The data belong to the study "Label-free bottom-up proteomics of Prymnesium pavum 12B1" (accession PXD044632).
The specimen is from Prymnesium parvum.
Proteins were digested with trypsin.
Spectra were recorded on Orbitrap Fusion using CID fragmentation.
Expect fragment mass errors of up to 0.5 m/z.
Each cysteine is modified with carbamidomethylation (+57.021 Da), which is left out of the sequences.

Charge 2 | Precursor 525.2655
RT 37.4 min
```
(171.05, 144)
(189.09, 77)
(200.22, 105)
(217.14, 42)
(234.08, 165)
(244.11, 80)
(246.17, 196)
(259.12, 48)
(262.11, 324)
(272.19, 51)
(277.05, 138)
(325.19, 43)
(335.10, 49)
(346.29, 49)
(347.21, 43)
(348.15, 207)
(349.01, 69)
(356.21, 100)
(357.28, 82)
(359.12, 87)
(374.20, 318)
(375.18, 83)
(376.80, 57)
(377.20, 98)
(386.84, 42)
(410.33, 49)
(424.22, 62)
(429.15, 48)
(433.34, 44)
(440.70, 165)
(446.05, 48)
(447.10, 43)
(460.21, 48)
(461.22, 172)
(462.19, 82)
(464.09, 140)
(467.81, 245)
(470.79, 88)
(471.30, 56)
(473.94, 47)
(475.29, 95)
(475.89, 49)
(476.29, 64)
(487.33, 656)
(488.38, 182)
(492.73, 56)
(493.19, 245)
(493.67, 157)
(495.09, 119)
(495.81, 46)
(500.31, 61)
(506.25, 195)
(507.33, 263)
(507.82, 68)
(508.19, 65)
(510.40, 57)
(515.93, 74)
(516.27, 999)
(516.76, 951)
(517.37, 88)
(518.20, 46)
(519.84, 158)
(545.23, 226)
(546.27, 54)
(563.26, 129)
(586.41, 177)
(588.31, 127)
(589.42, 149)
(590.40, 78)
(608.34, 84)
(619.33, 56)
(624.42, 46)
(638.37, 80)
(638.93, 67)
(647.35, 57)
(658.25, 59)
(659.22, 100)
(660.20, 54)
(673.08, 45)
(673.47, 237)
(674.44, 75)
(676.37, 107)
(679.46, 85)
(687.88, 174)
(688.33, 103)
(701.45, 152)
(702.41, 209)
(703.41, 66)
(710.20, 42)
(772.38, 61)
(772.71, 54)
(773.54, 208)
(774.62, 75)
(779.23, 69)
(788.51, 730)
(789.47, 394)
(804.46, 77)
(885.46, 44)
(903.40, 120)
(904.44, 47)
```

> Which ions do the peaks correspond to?
y(2)+ at 246.17, y(3)+ at 374.20, y(4)+ at 487.33, y(5)+ at 586.41, y(6)+ at 673.47, y(7)+ at 788.51, b(2)+ at 262.11, b(3)+ at 377.20, b(4)+ at 464.09, b(5)+ at 563.26, b(6)+ at 676.37, b(7)+ at 804.46, b(8)+ at 903.40, y(3)-H2O+ at 356.21, b(2)-H2O+ at 244.11, b(3)-H2O+ at 359.12, b(5)-H2O+ at 545.23, b(6)-H2O+ at 658.25, b(8)-H2O+ at 885.46, a(2)+ at 234.08, p-H2O++ at 516.27, y(3)+ iso1 at 375.18, y(4)+ iso1 at 488.38, b(5)-H2O+ iso1 at 546.27, y(6)+ iso1 at 674.44, y(7)+ iso1 at 789.47, b(8)+ iso1 at 904.44

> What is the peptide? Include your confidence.
CTDSVIQVK (confidence 0.99)